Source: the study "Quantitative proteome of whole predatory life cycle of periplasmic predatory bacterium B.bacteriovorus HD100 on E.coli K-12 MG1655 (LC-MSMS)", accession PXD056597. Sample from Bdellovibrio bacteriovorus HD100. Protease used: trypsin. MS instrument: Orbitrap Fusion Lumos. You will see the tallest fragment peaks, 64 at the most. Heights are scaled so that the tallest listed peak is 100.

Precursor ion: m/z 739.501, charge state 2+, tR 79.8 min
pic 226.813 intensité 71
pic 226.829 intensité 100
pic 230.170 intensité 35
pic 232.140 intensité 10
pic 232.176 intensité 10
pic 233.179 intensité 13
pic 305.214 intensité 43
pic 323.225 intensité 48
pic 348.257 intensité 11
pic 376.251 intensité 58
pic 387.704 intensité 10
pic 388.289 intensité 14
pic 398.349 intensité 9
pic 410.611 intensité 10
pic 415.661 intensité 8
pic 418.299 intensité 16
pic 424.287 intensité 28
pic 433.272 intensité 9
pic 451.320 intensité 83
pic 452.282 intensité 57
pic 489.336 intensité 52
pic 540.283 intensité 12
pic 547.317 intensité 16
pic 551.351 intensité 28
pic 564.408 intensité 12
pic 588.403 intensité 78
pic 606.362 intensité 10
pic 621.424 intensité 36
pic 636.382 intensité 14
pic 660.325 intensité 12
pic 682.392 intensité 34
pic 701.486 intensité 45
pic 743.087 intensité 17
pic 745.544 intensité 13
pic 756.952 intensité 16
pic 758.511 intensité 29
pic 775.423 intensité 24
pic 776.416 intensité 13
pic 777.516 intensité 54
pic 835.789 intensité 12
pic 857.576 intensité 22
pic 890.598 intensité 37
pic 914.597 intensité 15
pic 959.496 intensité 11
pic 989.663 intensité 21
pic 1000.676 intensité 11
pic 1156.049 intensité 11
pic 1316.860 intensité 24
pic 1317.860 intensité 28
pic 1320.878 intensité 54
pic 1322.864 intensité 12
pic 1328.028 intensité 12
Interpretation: (+304.21)-AIVIGVGLK(+304.21)
Certainty: 99%
PTMs: a TMTpro tag on the N-terminus and a TMTpro tag on K9
Elemental formula: C57[13C]14H126N12[15N]4O16
Monoisotopic mass: 1476.9889 Da
Share of listed intensity explained: 42%
Source protein: GTPase HflX (hflX, Q6MM17)
Precursor neutral mass: 1476.987 Da
Order not fixed by the main ion series: none
Labelled peaks: y1 451.32, y2 564.41, y3 621.42, y5 777.52, y6 890.60, y7 989.66, b1 376.25, b2 489.34, b3 588.40, b4 701.49, b5 758.51, b6 857.58, b7 914.60, a1 348.26, whole tag 305.21